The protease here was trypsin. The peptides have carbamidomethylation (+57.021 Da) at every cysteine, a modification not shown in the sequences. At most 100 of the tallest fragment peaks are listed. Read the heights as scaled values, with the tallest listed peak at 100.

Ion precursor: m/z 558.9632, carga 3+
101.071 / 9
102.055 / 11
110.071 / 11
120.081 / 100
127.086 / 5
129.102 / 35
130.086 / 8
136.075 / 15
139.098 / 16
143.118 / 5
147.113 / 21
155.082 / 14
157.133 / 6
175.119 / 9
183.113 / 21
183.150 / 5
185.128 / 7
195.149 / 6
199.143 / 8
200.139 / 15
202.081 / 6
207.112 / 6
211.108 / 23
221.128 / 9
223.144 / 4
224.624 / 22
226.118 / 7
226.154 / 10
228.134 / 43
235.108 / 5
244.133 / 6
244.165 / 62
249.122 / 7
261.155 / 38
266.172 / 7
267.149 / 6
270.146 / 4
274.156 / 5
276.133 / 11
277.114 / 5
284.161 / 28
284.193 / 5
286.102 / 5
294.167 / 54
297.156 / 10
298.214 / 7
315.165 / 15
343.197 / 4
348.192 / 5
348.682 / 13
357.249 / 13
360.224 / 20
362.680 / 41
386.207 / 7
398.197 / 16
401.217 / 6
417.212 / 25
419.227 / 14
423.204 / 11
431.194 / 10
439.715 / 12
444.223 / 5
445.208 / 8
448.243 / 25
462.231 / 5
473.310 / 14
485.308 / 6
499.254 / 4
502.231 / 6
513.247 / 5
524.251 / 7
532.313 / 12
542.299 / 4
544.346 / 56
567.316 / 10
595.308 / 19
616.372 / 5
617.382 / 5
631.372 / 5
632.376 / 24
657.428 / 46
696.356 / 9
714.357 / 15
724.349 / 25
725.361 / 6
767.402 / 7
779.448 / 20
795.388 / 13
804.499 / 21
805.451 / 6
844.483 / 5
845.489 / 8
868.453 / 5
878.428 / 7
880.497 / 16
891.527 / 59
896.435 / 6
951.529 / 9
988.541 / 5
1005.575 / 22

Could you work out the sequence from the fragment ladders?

Precursor m/z 558.9632 at 3+ works out to 1673.868 Da neutral mass.

The y series is read from the C-terminus and starts from water plus a proton (19.018):
y1 147.113: +128.095 = K
y2 244.165: +97.052 = P
y3 357.249: +113.084 = L/I
y4 485.308: +128.059 = Q
y5 632.376: +147.068 = F
y6 779.448: +147.072 = F
y7 880.497: +101.049 = T
y8 951.529: +71.032 = A
Final y -> MH+: 723.35 = an unassigned stretch

b ions: N-terminus first, starting mass one proton (1.007):
b2 294.167: +293.160 = a gap consistent with H + R
b4 448.243: +154.076 = a gap consistent with G + P
b5 595.308: +147.065 = F
b6 724.349: +129.041 = E
b7 795.388: +71.039 = A
b8 896.435: +101.047 = T

Partial sequence: <gap 293.160><gap 154.076>FEATFFQLPK. Read L as L or I.

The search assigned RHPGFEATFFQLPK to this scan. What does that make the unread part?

293.160 = RH (calculated 293.160)
154.076 = PG (calculated 154.074)
Total: 1673.868 Da calculated, 1673.868 Da from the precursor.

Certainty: 0.99
Interpreted peaks:
- F immonium, 120.081
- y(2), 244.165
- b(2), 294.167
- b(6)++, 362.680
- y(1)-H2O, 129.102
- b(4), 448.243
- b(6), 724.349
- y(5), 632.376
- b(4)++, 224.624
- y(1), 147.113
- y(6), 779.448
- b(5), 595.308
- b(7)++, 398.197
- y(7), 880.497
- b(7), 795.388
- y(3), 357.249
- b(8)-H2O++, 439.715
- H immonium, 110.071
- E immonium, 102.055
- int. FFQ, 423.204
- int. PGFE, 431.194
- a(5), 567.316
- y(2)-H2O, 226.154
- Q immonium, 101.071
- y(8), 951.529
- a(6), 696.356
- y(1)-NH3, 130.086
- a(2), 266.172
- int. TFFQ, 524.251
- b(8)-H2O, 878.428
- y(4), 485.308
- b(8), 896.435
- int. PGFEA, 502.231
- b(9)-H2O++, 513.247
Likely interfering peptide: LNSFIALVNK (2+, m/z 559.83): b(2) 228.134, y(2) 261.155, b(3) 315.165, y(3) 360.224, b(4) 462.231, y(4) 473.310, y(5) 544.346, y(6) 657.428, y(7) 804.499, y(8) 891.527, y(9) 1005.575